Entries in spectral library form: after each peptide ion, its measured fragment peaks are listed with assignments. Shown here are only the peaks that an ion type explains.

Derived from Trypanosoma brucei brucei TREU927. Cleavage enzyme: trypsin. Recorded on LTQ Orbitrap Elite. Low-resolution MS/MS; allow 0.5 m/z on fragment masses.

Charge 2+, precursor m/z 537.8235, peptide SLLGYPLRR
173.20[62] [a2]
175.08[44] [y1]
183.14[13] [b2-H2O]
201.18[46] [b2]
271.37[29] [y4++]
314.29[13] [b3]
353.06[34] [y5++]
381.49[42] [y6++]
438.06[100] [y7++]
444.38[11] [y3]
529.13[36] [precursor-H2O++]
704.55[14] [y5]
744.54[72] [b7]
745.62[39] [b7 isotope]
761.54[51] [y6]
857.62[18] [y7-NH3]
900.63[58] [b8]
901.67[31] [b8 isotope]
Assignment confidence: 0.99

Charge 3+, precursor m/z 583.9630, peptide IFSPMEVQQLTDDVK
465.02[24] [y8-H2O++]
467.04[22] [b8++]
473.92[41] [y8++]
476.38[35] [y4]
521.92[30] [b9-H2O++]
523.44[52] [y9++]
530.93[51] [b9++]
577.41[52] [y5]
687.37[24] [b6-H2O]
690.54[72] [y6]
705.38[100] [b6]
706.54[25] [b6 isotope]
745.58[62] [y13++]
804.59[44] [b7]
818.55[60] [y7]
Assignment confidence: 0.99

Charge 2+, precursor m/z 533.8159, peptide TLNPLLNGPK
187.09[55] [a2]
215.03[42] [b2]
329.13[17] [b3]
415.29[5] [y4]
426.84[84] [y8++]
483.32[3] [y9++]
522.40[3] [b5-NH3]
524.45[10] [precursor-H2O++]
738.45[84] [y7]
739.44[31] [y7 isotope]
852.51[100] [y8]
853.49[31] [y8 isotope]
Assignment confidence: 0.99